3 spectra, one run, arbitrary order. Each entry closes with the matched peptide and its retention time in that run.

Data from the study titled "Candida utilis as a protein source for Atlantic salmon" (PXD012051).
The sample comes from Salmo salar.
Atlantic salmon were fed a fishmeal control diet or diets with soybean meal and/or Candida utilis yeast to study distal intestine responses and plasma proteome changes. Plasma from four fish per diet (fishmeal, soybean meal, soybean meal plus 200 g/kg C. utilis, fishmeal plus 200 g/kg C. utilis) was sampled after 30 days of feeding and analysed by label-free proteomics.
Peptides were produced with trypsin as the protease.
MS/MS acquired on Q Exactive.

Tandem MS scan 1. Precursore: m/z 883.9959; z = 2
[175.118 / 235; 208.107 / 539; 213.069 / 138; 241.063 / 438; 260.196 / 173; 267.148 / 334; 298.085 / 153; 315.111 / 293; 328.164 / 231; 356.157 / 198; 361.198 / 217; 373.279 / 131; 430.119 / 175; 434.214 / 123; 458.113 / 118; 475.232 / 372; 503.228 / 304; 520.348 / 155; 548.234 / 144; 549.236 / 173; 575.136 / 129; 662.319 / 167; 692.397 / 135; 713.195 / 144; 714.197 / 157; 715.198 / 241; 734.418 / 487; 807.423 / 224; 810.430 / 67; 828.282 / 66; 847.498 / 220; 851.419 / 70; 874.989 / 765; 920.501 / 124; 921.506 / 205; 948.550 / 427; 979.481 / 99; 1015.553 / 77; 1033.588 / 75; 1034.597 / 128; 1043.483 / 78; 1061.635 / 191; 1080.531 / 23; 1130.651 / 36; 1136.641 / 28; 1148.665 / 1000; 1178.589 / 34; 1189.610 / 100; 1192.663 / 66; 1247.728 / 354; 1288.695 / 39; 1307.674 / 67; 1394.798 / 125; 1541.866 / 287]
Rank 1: QPFFVSLTLPYSVIR (very strong, 99%)
Labelled peaks:
175.118	y1 +R
734.418	y6
847.498	y7 +L
948.550	y8 +T
1061.635	y9 +L
1148.665	y10 +S
1247.728	y11 +V
1394.798	y12 +F
1541.866	y13 +F
1130.651	y10-H2O
208.107	b2-H2O
356.157	b3-NH3
503.228	b4-NH3
1015.553	b9-H2O
874.989	p-H2O^2
Eluted at 131.4 min

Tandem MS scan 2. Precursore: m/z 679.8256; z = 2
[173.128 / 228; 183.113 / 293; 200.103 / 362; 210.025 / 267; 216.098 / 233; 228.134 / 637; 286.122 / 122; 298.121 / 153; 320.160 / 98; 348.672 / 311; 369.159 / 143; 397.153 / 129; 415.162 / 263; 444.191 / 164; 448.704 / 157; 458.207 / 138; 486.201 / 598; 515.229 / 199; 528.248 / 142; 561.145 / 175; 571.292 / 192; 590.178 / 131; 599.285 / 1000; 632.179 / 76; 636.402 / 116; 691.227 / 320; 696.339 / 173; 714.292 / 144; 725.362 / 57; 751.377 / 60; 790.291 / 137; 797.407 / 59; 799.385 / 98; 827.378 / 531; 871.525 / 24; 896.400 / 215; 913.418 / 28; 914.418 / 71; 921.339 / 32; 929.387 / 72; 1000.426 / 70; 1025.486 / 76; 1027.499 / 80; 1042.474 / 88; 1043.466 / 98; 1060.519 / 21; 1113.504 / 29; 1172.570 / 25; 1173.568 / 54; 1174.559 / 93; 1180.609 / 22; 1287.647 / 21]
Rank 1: IPGMEAPMSQAQV (very strong, 98%)
Labelled peaks:
528.248	b5
599.285	b6 +A
696.339	b7 +P
827.378	b8 +M
914.418	b9 +S
1042.474	b10 +Q
1113.504	b11 +A
228.134	y2-H2O
896.400	b9-H2O
571.292	a6
799.385	a8
286.122	int PGM
415.162	int PGME
444.191	int PMSQ
486.201	int PGMEA
515.229	int PMSQA
Eluted at 87.1 min

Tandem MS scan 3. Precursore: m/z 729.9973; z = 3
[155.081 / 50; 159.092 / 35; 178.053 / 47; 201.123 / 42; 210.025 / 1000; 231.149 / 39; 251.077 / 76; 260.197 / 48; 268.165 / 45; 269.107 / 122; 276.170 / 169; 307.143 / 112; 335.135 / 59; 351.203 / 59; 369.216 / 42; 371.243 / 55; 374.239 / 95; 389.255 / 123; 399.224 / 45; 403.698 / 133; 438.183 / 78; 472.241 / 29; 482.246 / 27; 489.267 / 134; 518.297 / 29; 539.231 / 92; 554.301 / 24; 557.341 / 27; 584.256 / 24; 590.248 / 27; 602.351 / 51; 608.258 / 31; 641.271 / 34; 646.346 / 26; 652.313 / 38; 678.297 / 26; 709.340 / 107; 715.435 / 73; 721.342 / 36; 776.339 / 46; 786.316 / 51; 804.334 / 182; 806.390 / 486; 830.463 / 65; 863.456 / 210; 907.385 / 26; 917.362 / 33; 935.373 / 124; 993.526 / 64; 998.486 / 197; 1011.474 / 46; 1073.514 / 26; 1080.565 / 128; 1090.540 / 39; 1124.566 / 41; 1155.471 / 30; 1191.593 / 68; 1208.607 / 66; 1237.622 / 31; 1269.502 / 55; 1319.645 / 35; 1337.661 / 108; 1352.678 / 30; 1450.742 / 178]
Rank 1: MHSIN(deam)GYMYGNLPGLTMC(cam)K (strong, 95%)
Labelled peaks:
307.143	y2 +C(cam)K
438.183	y3 +M
539.231	y4 +T
652.313	y5 +L
709.340	y6 +G
806.390	y7 +P
403.698	y7^2
1090.540	y10 +GNL
269.107	b2 +MH
641.271	b6
804.334	b7 +Y
935.373	b8 +M
1269.502	b11 +YGN
1073.514	y10-NH3
786.316	b7-H2O
917.362	b8-H2O
776.339	a7
907.385	a8
268.165	int LPG
335.135	int YGN
369.216	int PGLT
Eluted at 93.6 min